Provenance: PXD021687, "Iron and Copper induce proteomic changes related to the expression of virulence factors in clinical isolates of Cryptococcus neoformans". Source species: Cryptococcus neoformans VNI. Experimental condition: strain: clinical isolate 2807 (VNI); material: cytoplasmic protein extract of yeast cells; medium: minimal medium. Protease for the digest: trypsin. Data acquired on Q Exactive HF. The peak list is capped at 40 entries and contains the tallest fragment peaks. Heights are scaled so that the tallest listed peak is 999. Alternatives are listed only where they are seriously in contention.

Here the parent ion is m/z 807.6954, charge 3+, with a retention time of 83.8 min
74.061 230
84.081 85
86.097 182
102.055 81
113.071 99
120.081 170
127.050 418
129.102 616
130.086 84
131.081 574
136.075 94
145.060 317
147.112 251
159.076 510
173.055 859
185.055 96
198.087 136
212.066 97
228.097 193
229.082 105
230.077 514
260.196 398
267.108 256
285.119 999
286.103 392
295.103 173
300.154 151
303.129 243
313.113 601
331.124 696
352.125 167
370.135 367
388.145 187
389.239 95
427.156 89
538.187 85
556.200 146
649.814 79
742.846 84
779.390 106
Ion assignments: 74.061 y1²⁺ | 84.081 Imm-K-NH3 | 86.097 Imm-L/I | 102.055 Imm-E | 120.081 Imm-F | 129.102 y1-H2O | 130.086 y1-NH3 | 131.081 internal GT-CO | 136.075 Imm-Y | 145.060 a2 | 147.112 y1 | 159.076 internal GT | 173.055 b2 | 212.066 b3-H2O | 230.077 b3 | 260.196 y2 | 303.129 a4 | 313.113 b4-H2O | 331.124 b4 | 370.135 b5-H2O | 388.145 b5 | 389.239 y3 | 427.156 b6-H2O | 556.200 b7-H2O | 649.814 y10²⁺ | 742.846 y12²⁺ | 779.390 y6
ID: GDGTGGESIYGEKFEDENFELK
Confidence in the match: high
Modifications: none; Mass error: -0.5 ppm; From protein: Peptidyl-prolyl cis-trans isomerase D (CNAG_05932, J9VS61); Observed mass: 2420.064 Da; Stretches of unproven order: G1-D2, G6-Y10, G11-E12, K13-D16, E17-F19